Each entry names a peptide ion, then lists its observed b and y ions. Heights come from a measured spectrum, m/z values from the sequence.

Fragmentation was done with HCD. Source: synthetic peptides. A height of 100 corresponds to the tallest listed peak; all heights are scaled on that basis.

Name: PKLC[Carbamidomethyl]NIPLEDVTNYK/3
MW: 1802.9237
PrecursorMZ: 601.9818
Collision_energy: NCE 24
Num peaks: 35
147.113 2 y1
226.155 3 b2
307.160 2 b5(2+)
310.176 4 y2
312.671 1 y5(2+)
339.239 1 b3
363.702 25 b6(2+)
370.185 1 y6(2+)
412.228 23 b7(2+)
424.219 4 y3
434.706 2 y7(2+)
468.770 10 b8(2+)
499.270 3 b4
525.267 19 y4
533.292 11 b9(2+)
539.774 100 y9(2+)
590.805 13 b10(2+)
596.316 12 y10(2+)
613.313 10 b5
624.335 10 y5
640.339 3 b11(2+)
690.863 1 b12(2+)
726.397 56 b6
733.353 1 y12(2+)
739.362 31 y6
789.895 1 y13(2+)
823.449 3 b7
829.416 1 b14(2+)
853.943 1 y14(2+)
868.405 40 y7
936.534 6 b8
981.489 16 y8
1065.576 1 b9
1078.542 49 y9
1180.603 1 b10

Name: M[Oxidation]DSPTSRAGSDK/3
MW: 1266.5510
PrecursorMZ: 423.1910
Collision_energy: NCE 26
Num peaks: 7
147.113 19 y1
263.070 22 b2
360.685 33 y7(2+)
411.209 22 y8(2+)
459.736 100 y9(2+)
503.252 54 y10(2+)
560.765 33 y11(2+)

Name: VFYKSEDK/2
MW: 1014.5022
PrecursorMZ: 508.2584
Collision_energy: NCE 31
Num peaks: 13
147.113 25 y1
247.144 31 b2
262.140 22 y2
385.190 11 y6(2+)
391.182 4 y3
410.207 2 b3
458.724 43 y7(2+)
478.214 40 y4
606.309 37 y5
754.377 4 b6
769.373 100 y6
869.404 10 b7
916.441 39 y7

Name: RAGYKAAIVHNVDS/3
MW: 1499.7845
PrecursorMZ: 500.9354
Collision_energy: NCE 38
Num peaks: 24
106.050 27 y1
221.077 20 y2
228.146 3 b2
285.167 25 b3
288.666 5 b5(2+)
324.185 64 b6(2+)
359.703 28 b7(2+)
416.245 19 b8(2+)
448.230 97 b4
465.780 32 b9(2+)
534.309 100 b10(2+)
571.247 18 y5
576.325 65 b5
591.331 29 b11(2+)
640.865 2 b12(2+)
647.362 13 b6
670.315 5 y6
698.378 2 b13(2+)
718.399 14 b7
783.400 3 y7
831.484 9 b8
854.437 5 y8
925.474 2 y9
930.552 15 b9

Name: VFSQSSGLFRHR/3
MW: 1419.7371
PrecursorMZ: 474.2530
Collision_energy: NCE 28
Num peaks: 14
175.119 4 y1
247.144 7 b2
312.178 1 y2
334.176 1 b3
393.230 1 y6(2+)
436.746 2 y7(2+)
462.235 1 b4
480.262 8 y8(2+)
544.291 9 y9(2+)
555.291 1 b10(2+)
587.807 100 y10(2+)
636.299 1 b6
661.342 30 y11(2+)
959.517 1 y8

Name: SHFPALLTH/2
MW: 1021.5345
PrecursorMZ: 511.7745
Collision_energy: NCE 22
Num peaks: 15
156.077 22 y1
225.098 90 b2
257.124 13 y2
370.208 4 y3
372.167 87 b3
399.729 1 y7(2+)
468.259 9 y8(2+)
483.293 2 y4
540.257 1 b5
554.330 2 y5
651.382 100 y6
653.341 4 b6
766.425 9 b7
798.451 75 y7
867.472 15 b8

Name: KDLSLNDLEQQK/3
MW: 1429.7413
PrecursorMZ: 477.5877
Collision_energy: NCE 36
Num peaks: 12
147.113 100 y1
244.129 34 b2
275.171 16 y2
357.213 31 b3
403.230 14 y3
444.245 55 b4
532.273 83 y4
557.329 31 b5
645.357 12 y5
671.372 29 b6
760.384 30 y6
786.399 53 b7

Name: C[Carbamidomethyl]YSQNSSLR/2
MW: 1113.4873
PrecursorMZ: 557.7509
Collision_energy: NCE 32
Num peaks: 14
175.119 9 y1
288.203 2 y2
324.101 18 b2
352.688 1 y6(2+)
375.235 6 y3
396.204 1 y7(2+)
411.133 11 b3
462.267 12 y4
477.736 1 y8(2+)
539.192 1 b4
576.310 24 y5
704.369 18 y6
791.401 100 y7
954.464 11 y8

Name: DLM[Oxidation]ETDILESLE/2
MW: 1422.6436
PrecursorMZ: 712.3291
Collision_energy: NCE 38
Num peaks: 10
148.060 100 y1
229.118 28 b2
261.145 57 y2
348.177 7 y3
376.154 52 b3
505.196 30 b4
606.244 38 b5
721.271 59 b6
834.355 39 b7
947.439 9 b8

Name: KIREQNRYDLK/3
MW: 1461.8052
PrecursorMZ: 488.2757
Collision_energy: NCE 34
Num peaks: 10
147.113 16 y1
242.186 3 b2
260.197 21 y2
463.270 2 b7(2+)
527.330 1 b4
544.802 1 b8(2+)
602.315 100 b9(2+)
611.320 3 y9(2+)
658.857 6 b10(2+)
667.862 11 y10(2+)

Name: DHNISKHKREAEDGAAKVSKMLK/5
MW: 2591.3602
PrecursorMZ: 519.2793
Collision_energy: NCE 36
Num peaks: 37
127.050 1 b2(2+)
147.113 75 y1
253.093 100 b2
260.170 1 y4(2+)
260.197 24 y2
303.686 10 y5(2+)
348.177 2 b6(2+)
353.220 19 y6(2+)
367.136 37 b3
383.222 1 y11(3+)
391.237 19 y3
415.886 1 b10(3+)
417.267 7 y7(2+)
439.565 1 b11(3+)
452.786 5 y8(2+)
480.220 17 b4
482.580 8 b12(3+)
516.815 11 y10(2+)
520.922 7 b13(3+)
539.929 15 b14(3+)
563.608 17 b15(3+)
567.252 6 b5
574.329 9 y11(2+)
587.287 8 b16(3+)
587.661 10 y16(3+)
606.364 51 y5
633.347 14 y17(3+)
695.347 3 b6
705.056 7 y19(3+)
705.433 23 y6
723.366 7 b12(2+)
734.717 3 b20(3+)
780.879 4 b13(2+)
809.390 10 b14(2+)
833.528 3 y7
844.909 19 b15(2+)
880.427 13 b16(2+)

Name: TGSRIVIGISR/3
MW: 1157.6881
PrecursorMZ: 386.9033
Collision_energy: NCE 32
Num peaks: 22
159.076 5 b2
175.119 23 y1
188.121 1 y3(2+)
201.608 3 b4(2+)
258.150 5 b5(2+)
262.151 16 y2
273.174 1 y5(2+)
307.685 2 b6(2+)
375.235 9 y3
402.210 25 b4
432.257 100 y4
449.279 1 b9(2+)
457.301 2 y8(2+)
500.817 18 y9(2+)
515.294 29 b5
529.327 54 y10(2+)
545.341 38 y5
614.362 36 b6
644.409 6 y6
727.446 1 b7
757.493 4 y7
784.468 2 b8